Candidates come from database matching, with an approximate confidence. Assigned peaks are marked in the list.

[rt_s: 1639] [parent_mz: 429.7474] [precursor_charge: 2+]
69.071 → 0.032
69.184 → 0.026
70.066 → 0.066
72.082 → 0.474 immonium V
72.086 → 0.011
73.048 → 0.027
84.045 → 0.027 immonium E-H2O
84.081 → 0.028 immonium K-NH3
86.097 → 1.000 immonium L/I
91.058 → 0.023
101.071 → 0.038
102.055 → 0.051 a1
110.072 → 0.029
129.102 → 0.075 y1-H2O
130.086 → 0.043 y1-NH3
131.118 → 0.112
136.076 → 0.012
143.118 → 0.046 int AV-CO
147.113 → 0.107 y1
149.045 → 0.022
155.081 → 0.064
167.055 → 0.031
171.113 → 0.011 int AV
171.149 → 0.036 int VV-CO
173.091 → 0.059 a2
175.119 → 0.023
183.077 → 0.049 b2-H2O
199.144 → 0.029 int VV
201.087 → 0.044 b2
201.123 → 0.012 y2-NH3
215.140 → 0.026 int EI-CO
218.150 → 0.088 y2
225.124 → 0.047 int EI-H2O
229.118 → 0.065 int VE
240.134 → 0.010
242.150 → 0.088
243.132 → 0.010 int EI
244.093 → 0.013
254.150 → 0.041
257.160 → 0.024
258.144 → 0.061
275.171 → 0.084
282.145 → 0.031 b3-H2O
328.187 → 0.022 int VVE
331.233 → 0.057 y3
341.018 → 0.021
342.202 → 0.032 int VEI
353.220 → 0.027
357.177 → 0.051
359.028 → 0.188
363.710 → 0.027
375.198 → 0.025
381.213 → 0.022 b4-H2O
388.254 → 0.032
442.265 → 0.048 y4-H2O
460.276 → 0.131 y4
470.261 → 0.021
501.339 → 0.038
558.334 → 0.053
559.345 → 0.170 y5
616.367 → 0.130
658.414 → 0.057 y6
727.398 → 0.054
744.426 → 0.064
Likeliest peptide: EAVVEIAK
ID confidence: 90%
Elemental formula: C38H67N9O13 | Theoretical neutral mass: 857.4858 Da | Precursor error: -6.5 ppm | Backbone bonds with an ion: 6 of 7 | Measured neutral mass: 857.480 Da | Residues the ladder does not order: E1-A2

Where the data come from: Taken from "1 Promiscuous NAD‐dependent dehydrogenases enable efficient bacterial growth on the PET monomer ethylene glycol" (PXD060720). The specimen is from Paracoccus denitrificans SD1. Experimental condition: material: cells. Proteins were subjected to digestion with trypsin. Instrument: Orbitrap Exploris 480, HCD.